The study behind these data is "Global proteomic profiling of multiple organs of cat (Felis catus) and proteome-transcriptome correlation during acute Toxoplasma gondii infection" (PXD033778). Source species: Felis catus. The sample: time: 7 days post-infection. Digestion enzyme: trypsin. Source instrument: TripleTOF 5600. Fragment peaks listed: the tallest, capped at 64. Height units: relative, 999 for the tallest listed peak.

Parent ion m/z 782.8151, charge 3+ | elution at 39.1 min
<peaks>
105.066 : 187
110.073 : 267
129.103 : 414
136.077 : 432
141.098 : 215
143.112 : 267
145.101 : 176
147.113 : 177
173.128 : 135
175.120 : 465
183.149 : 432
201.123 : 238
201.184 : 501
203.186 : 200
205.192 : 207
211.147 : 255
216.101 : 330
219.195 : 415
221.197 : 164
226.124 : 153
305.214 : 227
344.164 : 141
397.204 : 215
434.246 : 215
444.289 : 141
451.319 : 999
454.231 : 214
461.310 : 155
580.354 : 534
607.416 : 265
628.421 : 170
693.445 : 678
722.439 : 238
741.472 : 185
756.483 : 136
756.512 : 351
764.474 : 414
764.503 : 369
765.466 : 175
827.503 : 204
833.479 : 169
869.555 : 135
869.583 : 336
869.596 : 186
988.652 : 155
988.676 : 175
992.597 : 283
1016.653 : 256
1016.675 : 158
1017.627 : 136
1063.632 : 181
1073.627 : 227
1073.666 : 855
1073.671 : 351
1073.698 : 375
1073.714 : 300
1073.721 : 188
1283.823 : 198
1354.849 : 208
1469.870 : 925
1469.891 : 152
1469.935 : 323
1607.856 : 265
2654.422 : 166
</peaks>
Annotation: 451.319 (y1 +K[iTRAQ8plex]) | 580.354 (y2 +E) | 693.445 (y3 +L) | 764.474 (y4 +A) | 992.597 (y6 +DI) | 1063.632 (y7 +A) | 461.310 (b1 +[iTRAQ8plex]-R) | 756.512 (b4 +PVV) | 869.583 (b5 +L) | 1016.653 (b6 +F) | 1073.671 (b7 +G) | 1283.823 (b9 +PI) | 1354.849 (b10 +A) | 1469.870 (b11 +D) | 827.503 (b13^2 +IA) | 305.214 (tag ion)
Suggested sequence: [iTRAQ8plex]-RPVVLFGPIADIALEK[iTRAQ8plex] [99%]
Monoisotopic mass: 2345.4296 Da
Precursor mass error: -2.6 ppm
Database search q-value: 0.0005
Protein match: Tight junction protein 2 (TJP2, A0ABI7ZKL8)
Organism: Felis catus
Order not shown by the fragments: P2-V4, P8-I9